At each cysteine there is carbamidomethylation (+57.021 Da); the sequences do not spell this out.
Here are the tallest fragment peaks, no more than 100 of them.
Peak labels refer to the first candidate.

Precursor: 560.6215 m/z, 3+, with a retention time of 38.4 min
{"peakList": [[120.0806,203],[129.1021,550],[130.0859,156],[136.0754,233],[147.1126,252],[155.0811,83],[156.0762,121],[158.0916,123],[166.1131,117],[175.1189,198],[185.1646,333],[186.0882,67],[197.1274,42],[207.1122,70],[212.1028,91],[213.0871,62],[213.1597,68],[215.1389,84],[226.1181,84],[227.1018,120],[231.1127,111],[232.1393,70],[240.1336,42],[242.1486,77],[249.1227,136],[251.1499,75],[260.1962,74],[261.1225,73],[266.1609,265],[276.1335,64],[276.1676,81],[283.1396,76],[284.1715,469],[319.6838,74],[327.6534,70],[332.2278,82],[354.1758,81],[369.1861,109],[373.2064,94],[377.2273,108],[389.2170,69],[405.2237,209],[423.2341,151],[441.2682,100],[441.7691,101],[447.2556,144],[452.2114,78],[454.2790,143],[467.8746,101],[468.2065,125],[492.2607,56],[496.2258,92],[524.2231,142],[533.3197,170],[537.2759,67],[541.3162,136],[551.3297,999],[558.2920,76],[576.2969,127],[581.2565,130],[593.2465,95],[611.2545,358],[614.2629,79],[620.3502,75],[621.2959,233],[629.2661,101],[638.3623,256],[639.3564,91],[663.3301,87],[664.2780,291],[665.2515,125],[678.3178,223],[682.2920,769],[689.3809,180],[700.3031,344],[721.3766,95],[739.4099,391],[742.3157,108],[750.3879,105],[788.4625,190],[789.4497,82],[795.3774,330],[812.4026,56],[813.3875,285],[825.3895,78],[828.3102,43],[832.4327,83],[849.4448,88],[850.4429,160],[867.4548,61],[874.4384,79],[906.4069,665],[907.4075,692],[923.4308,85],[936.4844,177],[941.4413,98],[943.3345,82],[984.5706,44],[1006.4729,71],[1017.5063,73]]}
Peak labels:
| m/z | ion |
|---|---|
| 147.11 | y1+ +K |
| 284.17 | y2+ +H |
| 454.28 | y4+ +GI |
| 551.33 | y5+ +P |
| 276.17 | y5++ |
| 638.36 | y6+ +S |
| 319.68 | y6++ |
| 739.41 | y7+ +T |
| 629.27 | b5+ |
| 700.30 | b6+ +A |
| 813.39 | b7+ +L |
| 941.44 | b8+ +Q |
| 129.10 | y1-H2O+ |
| 130.09 | y1-NH3+ |
| 266.16 | y2-H2O+ |
| 620.35 | y6-H2O+ |
| 850.44 | y8-NH3+ |
| 524.22 | b4-H2O+ |
| 611.25 | b5-H2O+ |
| 682.29 | b6-H2O+ |
| 795.38 | b7-H2O+ |
| 923.43 | b8-H2O+ |
| 249.12 | a2+ |
| 405.22 | internal PGIH |
| 120.08 | immonium F |
Call: EFQHSALQTSPGIHK (99%)
Modifications: none
Chemical formula: C74H114N22O23
Precursor mass error: -0.0 ppm
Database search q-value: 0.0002
Protein: NCKAP1 (MEDL_45277, A0A8S3TV25)
Residues: 283-297
Organism: Mytilus edulis
Precursor neutral mass: 1678.843 Da

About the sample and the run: This one is from Mytilus edulis. Sample conditions: material: digestive gland mitochondria; extract: phosphoprotein enrichment; treatment: hypoxia-reoxygenation (10 min anoxia, 15 min reoxygenation). Protease used: trypsin. The instrument was Q Exactive.